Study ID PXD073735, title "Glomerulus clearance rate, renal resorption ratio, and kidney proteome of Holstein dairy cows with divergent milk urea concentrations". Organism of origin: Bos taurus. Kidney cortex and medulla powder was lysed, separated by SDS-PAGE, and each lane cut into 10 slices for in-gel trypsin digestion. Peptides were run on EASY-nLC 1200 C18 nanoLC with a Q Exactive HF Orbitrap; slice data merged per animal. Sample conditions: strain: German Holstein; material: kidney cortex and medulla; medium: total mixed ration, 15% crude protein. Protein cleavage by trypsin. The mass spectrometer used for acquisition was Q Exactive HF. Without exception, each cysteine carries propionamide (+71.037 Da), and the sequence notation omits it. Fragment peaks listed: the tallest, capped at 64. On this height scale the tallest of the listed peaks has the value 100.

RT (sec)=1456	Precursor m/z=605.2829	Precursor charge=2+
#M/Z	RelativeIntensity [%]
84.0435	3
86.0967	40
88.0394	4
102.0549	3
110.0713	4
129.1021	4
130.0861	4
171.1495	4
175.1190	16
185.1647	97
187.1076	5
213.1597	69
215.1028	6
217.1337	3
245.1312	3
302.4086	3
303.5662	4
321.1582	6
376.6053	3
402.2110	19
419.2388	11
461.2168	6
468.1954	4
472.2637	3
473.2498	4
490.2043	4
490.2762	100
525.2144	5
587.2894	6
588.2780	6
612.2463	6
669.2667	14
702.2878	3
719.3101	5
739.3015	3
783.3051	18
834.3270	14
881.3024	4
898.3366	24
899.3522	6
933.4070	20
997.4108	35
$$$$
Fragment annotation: y2 +CK = 321.1582, y3 +M(ox) = 468.1954, y4 +G = 525.2144, y5 +S = 612.2463, y6 +G = 669.2667, y7 +N = 783.3051, y8 +D = 898.3366, y9 +V = 997.4108, b2 +LV = 213.1597, y1-H2O = 129.1021, y1-NH3 = 130.0861, y4-CH4SO = 461.2168, y7-CH4SO = 719.3101, y8-NH3 = 881.3024, y9-CH4SO = 933.4070, y9-H2O^2+ = 490.2043, a2 = 185.1647, internal VD-CO = 187.1076, internal VD = 215.1028, Imm-L/I = 86.0967, Imm-D = 88.0394
Plausible peptides:
1. LVVDNGSGM(ox)CK (confidence 99%)
Chemical formula: C48H84N14O18S2
Calculated mass: 1208.5529 Da
Precursor error: -1.4 ppm
Share of listed intensity explained: 63%
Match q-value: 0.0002
Observed mass: 1208.551 Da
Residues the ladder does not order: L1-V2, C10-K11